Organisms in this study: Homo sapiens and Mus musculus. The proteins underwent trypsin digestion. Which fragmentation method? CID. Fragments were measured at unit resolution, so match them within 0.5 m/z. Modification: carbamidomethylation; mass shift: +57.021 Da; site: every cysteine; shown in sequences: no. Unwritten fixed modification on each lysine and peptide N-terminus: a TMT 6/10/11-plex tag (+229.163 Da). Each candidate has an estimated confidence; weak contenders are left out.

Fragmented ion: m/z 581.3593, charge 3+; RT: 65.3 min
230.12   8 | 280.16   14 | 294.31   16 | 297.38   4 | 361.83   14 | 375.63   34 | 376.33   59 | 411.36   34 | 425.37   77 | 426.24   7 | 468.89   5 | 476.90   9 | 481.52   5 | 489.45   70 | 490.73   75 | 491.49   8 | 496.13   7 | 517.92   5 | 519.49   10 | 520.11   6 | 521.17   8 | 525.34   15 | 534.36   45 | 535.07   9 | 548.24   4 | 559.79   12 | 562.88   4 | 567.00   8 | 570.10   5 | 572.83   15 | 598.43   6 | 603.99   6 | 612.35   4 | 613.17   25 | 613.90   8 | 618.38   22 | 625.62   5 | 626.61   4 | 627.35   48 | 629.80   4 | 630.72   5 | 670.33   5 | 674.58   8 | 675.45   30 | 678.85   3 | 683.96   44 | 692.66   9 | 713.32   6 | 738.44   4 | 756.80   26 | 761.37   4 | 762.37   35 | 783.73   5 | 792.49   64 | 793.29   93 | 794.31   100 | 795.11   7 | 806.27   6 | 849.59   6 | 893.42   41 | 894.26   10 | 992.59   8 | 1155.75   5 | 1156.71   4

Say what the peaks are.
b(1) 2+ = 294.31, b(2) 2+ = 375.63, y(1) = 376.33, b(3) 2+ = 425.37, y(2) = 489.45, b(4) 2+ = 490.73, b(5)-H2O 2+ = 525.34, b(5) 2+ = 534.36, b(6)-H2O 2+ = 618.38, b(6) 2+ = 627.35, y(3) = 675.45, b(7) 2+ = 683.96, y(4) = 762.37, b(3) = 849.59, y(5) = 893.42, y(5) isotope = 894.26, y(6) = 992.59, y(7) = 1155.75, y(7) isotope = 1156.71

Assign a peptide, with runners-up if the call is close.
  KYVMSWIK | 0.99